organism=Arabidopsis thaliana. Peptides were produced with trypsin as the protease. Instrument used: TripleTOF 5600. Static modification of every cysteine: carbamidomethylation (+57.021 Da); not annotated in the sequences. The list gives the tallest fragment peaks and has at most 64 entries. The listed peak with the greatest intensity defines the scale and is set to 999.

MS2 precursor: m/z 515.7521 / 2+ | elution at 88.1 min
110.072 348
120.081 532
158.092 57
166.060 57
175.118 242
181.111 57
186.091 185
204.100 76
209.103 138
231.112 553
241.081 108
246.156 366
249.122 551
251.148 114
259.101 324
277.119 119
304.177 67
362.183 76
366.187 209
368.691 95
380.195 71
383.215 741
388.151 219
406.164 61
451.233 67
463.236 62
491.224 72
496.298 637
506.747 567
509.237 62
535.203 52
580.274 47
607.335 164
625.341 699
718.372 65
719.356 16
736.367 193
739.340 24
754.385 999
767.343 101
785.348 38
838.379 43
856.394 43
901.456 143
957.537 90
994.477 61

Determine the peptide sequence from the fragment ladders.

Precursor m/z = 515.7521, charge = 2+, neutral mass = 1029.490 Da.

We read the y series from the C-terminus, starting from water plus a proton (19.018):
y1 175.118: +156.100 = R
y2 246.156: +71.038 = A
y3 383.215: +137.059 = H
y4 496.298: +113.083 = L/I
y5 625.341: +129.043 = E
y6 754.385: +129.044 = E
y7 901.456: +147.071 = F
Difference between MH+ and the last y ion: 129.04 = E

b series, N-terminal residue first, counted from a proton (1.007):
b2 277.119: +276.112 = possibly E + F (order not shown)
b3 406.164: +129.045 = E
b4 535.203: +129.039 = E
b6 785.348: +250.145 = possibly H + L/I (order not shown)
b7 856.394: +71.046 = A
Final b -> MH+ less water: 156.09 = R

So the match is EFEEIHAR, and its mass works out to 1029.488 Da. The steps do not tell L from I, so the letters chosen there are not shown by the ladders.

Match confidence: 99%
Interpreted peaks: 175.118 y1 | 246.156 y2 | 383.215 y3 | 496.298 y4 | 625.341 y5 | 754.385 y6 | 901.456 y7 | 451.233 y7^2 | 277.119 b2 | 406.164 b3 | 535.203 b4 | 785.348 b6 | 856.394 b7 | 158.092 y1-NH3 | 366.187 y3-NH3 | 607.335 y5-H2O | 736.367 y6-H2O | 368.691 y6-H2O^2 | 388.151 b3-H2O | 767.343 b6-H2O | 838.379 b7-H2O | 249.122 a2 | 506.747 precursor-H2O^2 | 181.111 HA-CO internal | 209.103 HA internal | 251.148 IH internal | 362.183 EIH-H2O internal | 380.195 EIH internal | 509.237 EEIH internal | 110.072 immonium H | 120.081 immonium F